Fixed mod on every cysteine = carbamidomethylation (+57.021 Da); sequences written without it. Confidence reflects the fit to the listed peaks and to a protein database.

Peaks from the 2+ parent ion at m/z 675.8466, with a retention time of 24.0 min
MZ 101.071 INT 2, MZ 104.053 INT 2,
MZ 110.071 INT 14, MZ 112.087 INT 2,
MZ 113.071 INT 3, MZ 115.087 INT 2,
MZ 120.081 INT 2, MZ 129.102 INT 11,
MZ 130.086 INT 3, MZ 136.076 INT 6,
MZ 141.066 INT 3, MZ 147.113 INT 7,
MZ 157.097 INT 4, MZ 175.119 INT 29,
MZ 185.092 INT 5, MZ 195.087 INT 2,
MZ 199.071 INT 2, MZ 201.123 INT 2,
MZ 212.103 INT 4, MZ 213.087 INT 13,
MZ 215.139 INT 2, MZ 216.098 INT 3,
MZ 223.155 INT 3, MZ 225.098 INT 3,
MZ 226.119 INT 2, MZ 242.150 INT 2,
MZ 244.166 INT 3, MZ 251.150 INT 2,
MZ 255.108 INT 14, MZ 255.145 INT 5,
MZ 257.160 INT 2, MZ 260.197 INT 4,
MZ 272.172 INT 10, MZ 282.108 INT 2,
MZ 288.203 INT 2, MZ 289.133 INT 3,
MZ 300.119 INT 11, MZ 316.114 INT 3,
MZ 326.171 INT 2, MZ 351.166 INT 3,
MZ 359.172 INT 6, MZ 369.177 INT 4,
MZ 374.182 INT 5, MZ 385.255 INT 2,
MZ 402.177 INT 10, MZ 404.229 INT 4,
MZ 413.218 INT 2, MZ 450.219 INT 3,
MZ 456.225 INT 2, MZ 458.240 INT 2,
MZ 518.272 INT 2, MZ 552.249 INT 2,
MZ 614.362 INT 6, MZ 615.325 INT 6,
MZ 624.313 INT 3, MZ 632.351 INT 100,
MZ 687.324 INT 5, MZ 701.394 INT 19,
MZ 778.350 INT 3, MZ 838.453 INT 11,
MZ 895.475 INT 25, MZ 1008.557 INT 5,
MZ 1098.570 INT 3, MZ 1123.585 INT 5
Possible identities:
1. [+43.0058]-SPDLGHSTQIPR: 99%
Modifications: carbamylation on the N-terminus; Chemical formula: C56H91N19O20; Share of listed intensity explained: 32%; Source protein: Phosphofurin acidic cluster sorting protein 1 (PACS1, Q6VY07); Location: 534-545; Taxon: Homo sapiens
Fragment ions: 175.119 -> y1+, 272.172 -> y2+, 385.255 -> y3+, 614.362 -> y5+, 701.394 -> y6+, 838.453 -> y7+, 895.475 -> y8+, 1008.557 -> y9+, 1123.585 -> y10+, 255.145 -> y2-NH3+, 326.171 -> internal PDL, 101.071 -> imm Q, 110.071 -> imm H, 112.087 -> imm R-NH3

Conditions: The sample comes from Homo sapiens. Experimental condition: clinical group: histologically normal; time: adult; material: CD4+ T cells; extract: basic reversed-phase peptide fractionation; method: basic reversed-phase fractionation, LTQ Orbitrap Velos; fraction: 19. The protease used was trypsin. Note that fragmentation was by HCD.